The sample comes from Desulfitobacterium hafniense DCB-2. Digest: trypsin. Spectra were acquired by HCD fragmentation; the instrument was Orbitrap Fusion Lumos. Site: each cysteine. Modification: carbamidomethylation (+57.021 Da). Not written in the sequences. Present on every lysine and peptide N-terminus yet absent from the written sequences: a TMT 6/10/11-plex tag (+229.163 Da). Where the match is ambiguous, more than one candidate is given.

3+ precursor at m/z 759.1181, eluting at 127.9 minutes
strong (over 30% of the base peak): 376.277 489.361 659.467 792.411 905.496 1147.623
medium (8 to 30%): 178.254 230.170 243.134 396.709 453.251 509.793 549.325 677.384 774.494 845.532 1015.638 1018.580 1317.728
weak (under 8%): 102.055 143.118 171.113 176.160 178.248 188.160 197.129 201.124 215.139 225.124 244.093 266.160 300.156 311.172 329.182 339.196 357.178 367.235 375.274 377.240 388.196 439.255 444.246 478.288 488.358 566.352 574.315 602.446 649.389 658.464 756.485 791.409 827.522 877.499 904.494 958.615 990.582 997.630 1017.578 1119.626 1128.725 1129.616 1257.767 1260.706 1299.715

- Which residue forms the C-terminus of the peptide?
  Lysine [K].

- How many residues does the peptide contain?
  Length: 17 residues.

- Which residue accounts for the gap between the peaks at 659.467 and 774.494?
  With a residue mass of 115.027, aspartate (D) matches the gap of 115.027.

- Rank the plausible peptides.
  FTAQDLLELGIADGIIK
Confidence in the match: confident
Other contenders: -

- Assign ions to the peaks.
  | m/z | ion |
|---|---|
| 102.055 | imm. E |
| 143.118 | internal LG-CO |
| 171.113 | internal LG |
| 215.139 | internal LE-CO |
| 225.124 | internal LE-H2O |
| 230.170 | whole tag |
| 243.134 | internal LE |
| 244.093 | internal QD |
| 300.156 | internal ELG |
| 357.178 | internal QDL |
| 376.277 | y1+ |
| 377.240 | b1+ |
| 478.288 | b2+ |
| 489.361 | y2+ |
| 549.325 | b3+ |
| 602.446 | y3+ |
| 649.389 | a4+ |
| 659.467 | y4+ |
| 677.384 | b4+ |
| 756.485 | y5-H2O+ |
| 774.494 | y5+ |
| 792.411 | b5+ |
| 827.522 | y6-H2O+ |
| 845.532 | y6+ |
| 877.499 | a6+ |
| 905.496 | b6+ |
| 958.615 | y7+ |
| 990.582 | a7+ |
| 997.630 | y8-H2O+ |
| 1015.638 | y8+ |
| 1018.580 | b7+ |
| 1119.626 | a8+ |
| 1128.725 | y9+ |
| 1129.616 | b8-H2O+ |
| 1147.623 | b8+ |
| 1257.767 | y10+ |
| 1260.706 | b9+ |
| 1299.715 | b10-H2O+ |
| 1317.728 | b10+ |